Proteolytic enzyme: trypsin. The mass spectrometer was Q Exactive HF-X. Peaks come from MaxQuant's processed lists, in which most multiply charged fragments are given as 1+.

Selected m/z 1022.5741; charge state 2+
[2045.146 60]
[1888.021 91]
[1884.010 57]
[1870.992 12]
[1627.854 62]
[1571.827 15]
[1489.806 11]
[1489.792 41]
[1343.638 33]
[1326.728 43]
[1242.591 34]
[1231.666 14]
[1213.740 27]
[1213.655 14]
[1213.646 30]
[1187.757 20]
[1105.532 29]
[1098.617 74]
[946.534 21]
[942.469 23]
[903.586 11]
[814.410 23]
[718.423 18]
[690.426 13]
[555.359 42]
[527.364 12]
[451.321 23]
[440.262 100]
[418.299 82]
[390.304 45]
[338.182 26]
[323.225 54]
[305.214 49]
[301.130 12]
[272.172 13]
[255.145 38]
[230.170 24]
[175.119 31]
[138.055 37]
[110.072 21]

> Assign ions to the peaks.
y1 = 175.12, y2 = 272.17, y4 = 440.26, y10 = 1098.62, y11 = 1213.65, y12 = 1326.73, y13 = 1489.79, b1 = 418.30, b2 = 555.36, b3 = 718.42, b5 = 946.53, y2-NH3 = 255.15, b8-H2O = 1231.67, a1 = 390.30, a2 = 527.36, a3 = 690.43, internal HY = 301.13, imm. H = 110.07, cleaved tag = 305.21

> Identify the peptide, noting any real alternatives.
[+304.2071]-IHYLDTTTLIEPAPR
Estimated confidence: 0.99

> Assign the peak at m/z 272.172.
The ion y2 accounts for m/z 272.172: the last 2 residues (PR), charge 1+.